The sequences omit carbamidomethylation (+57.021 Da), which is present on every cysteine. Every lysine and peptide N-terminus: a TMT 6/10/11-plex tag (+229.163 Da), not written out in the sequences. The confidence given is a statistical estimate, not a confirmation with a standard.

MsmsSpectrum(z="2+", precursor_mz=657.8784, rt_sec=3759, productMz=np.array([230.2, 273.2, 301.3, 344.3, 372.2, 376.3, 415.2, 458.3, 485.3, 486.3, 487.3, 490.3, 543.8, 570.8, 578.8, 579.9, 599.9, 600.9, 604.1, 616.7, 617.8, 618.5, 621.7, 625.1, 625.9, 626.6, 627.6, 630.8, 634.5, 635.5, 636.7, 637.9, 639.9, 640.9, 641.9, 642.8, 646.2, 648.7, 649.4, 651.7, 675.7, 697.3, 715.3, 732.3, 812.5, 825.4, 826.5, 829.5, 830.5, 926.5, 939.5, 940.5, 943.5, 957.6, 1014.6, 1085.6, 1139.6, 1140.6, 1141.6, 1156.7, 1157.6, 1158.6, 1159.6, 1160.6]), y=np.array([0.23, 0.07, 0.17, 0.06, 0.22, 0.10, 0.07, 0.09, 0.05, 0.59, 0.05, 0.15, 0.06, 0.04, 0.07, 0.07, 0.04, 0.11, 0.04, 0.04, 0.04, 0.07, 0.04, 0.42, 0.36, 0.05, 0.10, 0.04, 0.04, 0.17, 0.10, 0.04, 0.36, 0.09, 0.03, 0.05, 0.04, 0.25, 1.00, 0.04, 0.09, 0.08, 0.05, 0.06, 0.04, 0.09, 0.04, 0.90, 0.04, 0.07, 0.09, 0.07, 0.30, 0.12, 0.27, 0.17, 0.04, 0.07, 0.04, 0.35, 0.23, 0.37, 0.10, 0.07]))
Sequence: AANPNQNK (0.99)
Molecular formula: C50[13C]8H97N15[15N]2O17 | Theoretical neutral mass: 1313.7457 Da | Precursor error: -2.7 ppm | Cleavages seen: 7 of 7 | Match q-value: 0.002 | Taxon: Rattus norvegicus | Observed mass: 1313.742 Da
Annotated peaks:
- 376.3: y1
- 490.3: y2
- 618.5: y3
- 732.3: y4
- 829.5: y5
- 415.2: y5^2
- 943.5: y6
- 1014.6: y7
- 301.3: b1
- 372.2: b2
- 486.3: b3
- 697.3: b5
- 825.4: b6
- 939.5: b7
- 812.5: y5-NH3
- 926.5: y6-NH3
- 273.2: a1
- 344.3: a2
- 458.3: a3
- 648.7: precursor-H2O^2
- 487.3: b3 iso1
- 826.5: b6 iso1
- 830.5: y5 iso1
- 940.5: b7 iso1

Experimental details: The specimen is from Rattus norvegicus. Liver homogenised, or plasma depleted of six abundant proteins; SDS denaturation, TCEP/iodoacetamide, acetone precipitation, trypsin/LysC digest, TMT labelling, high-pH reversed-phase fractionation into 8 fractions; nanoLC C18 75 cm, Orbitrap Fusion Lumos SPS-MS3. Sample details: strain: Han Wistar (RjHan:WI); time: 12 weeks on diet; diet: CDAA and CSAA animals mixed in one TMT plex. Proteolysis was carried out with trypsin. Instrument = Orbitrap Fusion Lumos; fragmentation = CID. Fragment m/z values are accurate only to about 0.5.